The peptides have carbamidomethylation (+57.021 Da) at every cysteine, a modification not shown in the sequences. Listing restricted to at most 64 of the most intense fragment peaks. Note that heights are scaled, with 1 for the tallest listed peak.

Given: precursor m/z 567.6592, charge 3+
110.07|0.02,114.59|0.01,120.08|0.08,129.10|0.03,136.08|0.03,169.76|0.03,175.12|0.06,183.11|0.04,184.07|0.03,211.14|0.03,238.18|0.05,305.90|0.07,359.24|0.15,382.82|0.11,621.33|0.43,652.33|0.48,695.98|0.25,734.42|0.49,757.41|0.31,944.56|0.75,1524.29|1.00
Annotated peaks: y1 175.12, y3 359.24, y5 621.33, y6 734.42, y8 944.56, b7 757.41, int. LP 211.14, immonium F 120.08
Candidate: SKADEILPLLFDIAR (good)
Chemical formula: C78H129N19O23 | Mass error: +2.9 ppm | Cleavages seen: 5 of 14 | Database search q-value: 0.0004 | Observed mass: 1699.956 Da

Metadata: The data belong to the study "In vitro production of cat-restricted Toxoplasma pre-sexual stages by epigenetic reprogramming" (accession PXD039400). Species in the dataset: Homo sapiens and Toxoplasma gondii RH. Conditions of this sample: strain: RH AP2XII-1 mAID / AP2XI-2 mAID; material: infected human foreskin fibroblast cells; genotype: AP2XII-1 and AP2XI-2 conditional double knockdown (auxin-inducible degron); treatment: indole-3-acetic acid (AP2 depletion); time: 48 h; medium: DMEM with 10% fetal bovine serum. Proteins were subjected to digestion with trypsin. For these measurements the instrument was Q Exactive HF.